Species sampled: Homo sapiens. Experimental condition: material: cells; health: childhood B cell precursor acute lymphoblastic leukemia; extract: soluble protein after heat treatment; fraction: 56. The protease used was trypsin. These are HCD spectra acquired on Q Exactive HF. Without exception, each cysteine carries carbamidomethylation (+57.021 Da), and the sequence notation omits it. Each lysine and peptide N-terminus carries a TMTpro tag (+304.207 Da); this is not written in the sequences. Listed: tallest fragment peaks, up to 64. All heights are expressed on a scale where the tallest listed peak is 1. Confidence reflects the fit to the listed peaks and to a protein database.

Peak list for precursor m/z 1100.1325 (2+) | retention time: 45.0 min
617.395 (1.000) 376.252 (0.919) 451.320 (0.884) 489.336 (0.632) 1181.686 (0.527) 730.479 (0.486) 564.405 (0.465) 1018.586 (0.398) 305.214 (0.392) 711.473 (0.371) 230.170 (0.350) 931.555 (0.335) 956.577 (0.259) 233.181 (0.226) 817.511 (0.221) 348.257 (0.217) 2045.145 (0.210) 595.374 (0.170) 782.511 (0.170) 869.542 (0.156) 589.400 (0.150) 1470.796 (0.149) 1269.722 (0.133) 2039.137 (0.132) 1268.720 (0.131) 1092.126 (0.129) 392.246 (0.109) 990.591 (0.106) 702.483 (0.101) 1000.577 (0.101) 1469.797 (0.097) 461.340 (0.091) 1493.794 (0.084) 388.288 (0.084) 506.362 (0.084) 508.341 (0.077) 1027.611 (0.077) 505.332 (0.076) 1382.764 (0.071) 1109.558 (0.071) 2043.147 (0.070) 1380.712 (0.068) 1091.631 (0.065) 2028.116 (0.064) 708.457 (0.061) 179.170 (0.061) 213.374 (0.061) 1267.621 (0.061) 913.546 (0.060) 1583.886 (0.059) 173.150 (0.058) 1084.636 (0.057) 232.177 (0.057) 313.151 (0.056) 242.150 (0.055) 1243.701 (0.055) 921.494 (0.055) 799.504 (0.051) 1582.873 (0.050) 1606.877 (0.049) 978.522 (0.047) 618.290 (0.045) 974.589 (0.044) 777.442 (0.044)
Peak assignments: y(1) +K at 451.320, y(2) +L at 564.405, y(3) +F at 711.473, y(4) +A at 782.511, y(5) +S at 869.542, y(6) +S at 956.577, y(7) +A at 1027.611, y(8) +G at 1084.636, y(9) +P at 1181.686, y(10) +S at 1268.720, y(11) +N at 1382.764, y(12) +S at 1469.797, y(13) +L at 1582.873, b(1) +A at 376.252, b(2) +L at 489.336, b(3) +Q at 617.395, b(4) +L at 730.479, b(5) +S at 817.511, b(6) +N at 931.555, b(7) +S at 1018.586, b(10) +PGA at 1243.701, b(5)-18 at 799.504, b(6)-18 at 913.546, b(7)-18 at 1000.577, b(13)-18 at 1470.796, a(1) at 348.257, a(2) at 461.340, a(3) at 589.400, a(4) at 702.483, a(7) at 990.591, parent-17(2+) at 1091.631, int LQ at 242.150, int SPGA at 313.151, tag ion at 305.214, parent-17(2+) isotope at 1092.126, y(10) isotope at 1269.722, y(13) isotope at 1583.886
Leading candidate: ALQLSNSPGASSAFLK [99%]
Modifications: only the fixed ones | Molecular formula: C86[13C]14H165N21[15N]4O29 | Theoretical neutral mass: 2198.2556 Da | Precursor error: -2.3 ppm | Matched intensity: 79% | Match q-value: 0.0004 | From protein: A-kinase anchor protein 13 (AKAP13, Q12802) | Position in protein: 977-992 | Organism: Homo sapiens | Measured neutral mass: 2198.250 Da | Order taken from the database: none